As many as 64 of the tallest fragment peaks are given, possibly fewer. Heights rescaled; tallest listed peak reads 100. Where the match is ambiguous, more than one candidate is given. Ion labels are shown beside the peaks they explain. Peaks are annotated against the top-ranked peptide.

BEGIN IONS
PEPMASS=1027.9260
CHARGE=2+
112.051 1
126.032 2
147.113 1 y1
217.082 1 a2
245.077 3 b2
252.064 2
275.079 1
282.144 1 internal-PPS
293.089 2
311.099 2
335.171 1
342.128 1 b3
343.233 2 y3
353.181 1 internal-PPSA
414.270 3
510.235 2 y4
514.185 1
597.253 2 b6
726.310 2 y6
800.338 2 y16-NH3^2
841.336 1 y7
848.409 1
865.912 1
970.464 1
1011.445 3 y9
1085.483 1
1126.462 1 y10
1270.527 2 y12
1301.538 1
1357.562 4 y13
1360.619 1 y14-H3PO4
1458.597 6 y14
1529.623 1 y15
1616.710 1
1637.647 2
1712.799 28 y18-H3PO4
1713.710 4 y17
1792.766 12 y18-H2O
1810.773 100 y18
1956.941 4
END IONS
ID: DEPPSATSGSDGIDTDS(ph)PVK [0.98]
Modifications: phosphorylation on S17 | Elemental formula: C80H128N21O40P | Precursor error: +0.5 ppm | Share of listed intensity explained: 86% | Bond coverage: 13 of 19 | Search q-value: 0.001 | Measured neutral mass: 2053.837 Da | Order not shown by the fragments: D1-E2, P4-S5, G9-S10, G12-I13, T15-D16, P18-V19

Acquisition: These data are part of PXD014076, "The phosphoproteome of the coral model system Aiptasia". The material is from Exaiptasia diaphana. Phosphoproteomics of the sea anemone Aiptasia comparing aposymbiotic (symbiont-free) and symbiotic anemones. Conditions of this sample: material: whole anemones; extract: TiO2 phosphopeptide enrichment after high pH fractionation. The digesting enzyme was trypsin. Fragment peaks have been charge-reduced to 1+ wherever their charge could be determined.